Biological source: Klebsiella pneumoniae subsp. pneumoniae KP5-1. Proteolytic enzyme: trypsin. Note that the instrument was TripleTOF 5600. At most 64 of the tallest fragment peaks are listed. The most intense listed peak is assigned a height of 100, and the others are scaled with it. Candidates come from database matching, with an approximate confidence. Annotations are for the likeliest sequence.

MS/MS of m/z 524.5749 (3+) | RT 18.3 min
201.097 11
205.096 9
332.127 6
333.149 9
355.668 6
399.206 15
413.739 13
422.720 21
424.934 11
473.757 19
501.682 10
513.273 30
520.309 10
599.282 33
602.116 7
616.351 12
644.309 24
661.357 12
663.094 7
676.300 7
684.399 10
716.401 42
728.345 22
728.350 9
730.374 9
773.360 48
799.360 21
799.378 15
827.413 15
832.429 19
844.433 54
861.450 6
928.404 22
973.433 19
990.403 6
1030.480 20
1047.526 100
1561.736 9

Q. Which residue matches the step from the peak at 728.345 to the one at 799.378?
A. The gap comes to 71.033. The residue that fits is alanine (A), residue mass 71.037.

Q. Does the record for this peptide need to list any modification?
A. The answer is no.

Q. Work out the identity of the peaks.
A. y3 +SHR = 399.206; y5 +AE = 599.282; y6 +E = 728.345; y7 +A = 799.378; y8 +E = 928.404; b4 = 513.273; b5 +M = 644.309; b6 +E = 773.360; b8 +AE = 973.433; y6-18^2 = 355.668; internal MEA = 332.127

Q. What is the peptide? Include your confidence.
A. RIDQMEAEAESHR
Estimated probability: 0.99
Other possibilities: none